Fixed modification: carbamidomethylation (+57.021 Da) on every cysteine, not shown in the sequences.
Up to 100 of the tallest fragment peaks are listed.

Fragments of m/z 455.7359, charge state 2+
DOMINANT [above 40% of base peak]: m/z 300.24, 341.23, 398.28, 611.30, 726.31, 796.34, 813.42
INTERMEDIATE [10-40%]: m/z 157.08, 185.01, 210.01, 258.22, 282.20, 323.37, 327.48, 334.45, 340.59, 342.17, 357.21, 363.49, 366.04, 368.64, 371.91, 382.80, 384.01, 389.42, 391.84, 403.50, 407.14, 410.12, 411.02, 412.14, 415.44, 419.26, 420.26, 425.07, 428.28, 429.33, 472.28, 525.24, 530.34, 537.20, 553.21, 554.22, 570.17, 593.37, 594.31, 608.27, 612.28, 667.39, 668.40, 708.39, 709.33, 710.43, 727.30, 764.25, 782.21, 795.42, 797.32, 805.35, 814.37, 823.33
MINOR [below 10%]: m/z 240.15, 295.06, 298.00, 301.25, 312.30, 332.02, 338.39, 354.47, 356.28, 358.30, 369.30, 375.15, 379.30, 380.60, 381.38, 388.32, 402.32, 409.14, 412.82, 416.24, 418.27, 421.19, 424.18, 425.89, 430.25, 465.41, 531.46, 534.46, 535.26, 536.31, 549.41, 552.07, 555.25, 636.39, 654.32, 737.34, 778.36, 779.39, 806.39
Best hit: DSDHVLPK 95%
Modified residues: none; Calculated mass: 909.4556 Da; Precursor error: +1.8 ppm; Intensity explained: 13%; Cleavages seen: 6 of 7; Protein's organism: Drosophila melanogaster; Order not shown by the fragments: H4-V5
Ion assignments: 185.01: b2-H2O, 357.21: y3, 358.30: y3 M+1, 398.28: y7++, 554.22: b5, 555.25: b5 M+1, 593.37: y5, 667.39: b6, 708.39: y6, 764.25: b7, 795.42: y7

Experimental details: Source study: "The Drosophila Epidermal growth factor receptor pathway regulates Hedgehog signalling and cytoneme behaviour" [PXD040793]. The sample was obtained from Drosophila melanogaster. Sample conditions: material: whole larvae; genotype: act-Gal4, Gal80ts > UAS-Ihog-RFP; treatment: RFP-Trap pull-down of Ihog-RFP; time: 18 h transgene expression; extract: RFP-Trap immunoprecipitate. The sample was digested using trypsin. The spectra come from LTQ Orbitrap Velos, and fragmentation was by CID. Low-resolution MS/MS; allow 0.5 m/z on fragment masses.